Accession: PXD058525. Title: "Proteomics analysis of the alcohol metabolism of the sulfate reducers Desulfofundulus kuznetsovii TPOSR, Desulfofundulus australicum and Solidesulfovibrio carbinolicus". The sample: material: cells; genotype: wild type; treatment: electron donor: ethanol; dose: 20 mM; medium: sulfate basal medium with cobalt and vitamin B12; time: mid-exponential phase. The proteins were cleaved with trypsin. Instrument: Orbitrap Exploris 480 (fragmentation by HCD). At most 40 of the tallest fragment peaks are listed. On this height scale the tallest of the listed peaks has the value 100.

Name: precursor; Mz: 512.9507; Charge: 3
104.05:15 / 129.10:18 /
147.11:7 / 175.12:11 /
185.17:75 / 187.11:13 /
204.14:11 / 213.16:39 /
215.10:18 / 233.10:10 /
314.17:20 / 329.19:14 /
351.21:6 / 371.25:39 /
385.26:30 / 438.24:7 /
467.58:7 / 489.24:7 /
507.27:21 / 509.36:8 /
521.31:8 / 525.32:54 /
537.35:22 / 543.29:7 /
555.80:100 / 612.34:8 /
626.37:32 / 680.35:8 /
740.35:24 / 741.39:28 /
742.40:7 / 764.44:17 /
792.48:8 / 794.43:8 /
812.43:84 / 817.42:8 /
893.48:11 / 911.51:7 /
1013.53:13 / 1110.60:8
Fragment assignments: {"y_1": 175.12, "a_2": 187.11, "b_2": 215.10, "b_3": 314.17, "y_3": 371.25, "y_9(2+)": 507.27, "y_5": 543.29, "y_10(2+)": 555.80, "y_11(2+)": 612.34, "y_6": 680.35, "y_7": 817.42, "y_9": 1013.53, "y_10": 1110.60}
Candidates, best first:
* VDVLPPVHHGDPVR [0.99]
Modifications: none
Mass error: +6.1 ppm
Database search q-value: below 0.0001
Protein: Class I SAM-dependent methyltransferase (C3Y92_01055, A0A4P6HJD0)
Precursor neutral mass: 1535.830 Da
Another precursor seems to contribute: MEDKGIFGK, charge 2, m/z 512.76; its peaks: y_1 147.11, y_2 204.14, y_3 351.21, y_5 521.31, y_7 764.44, y_8 893.48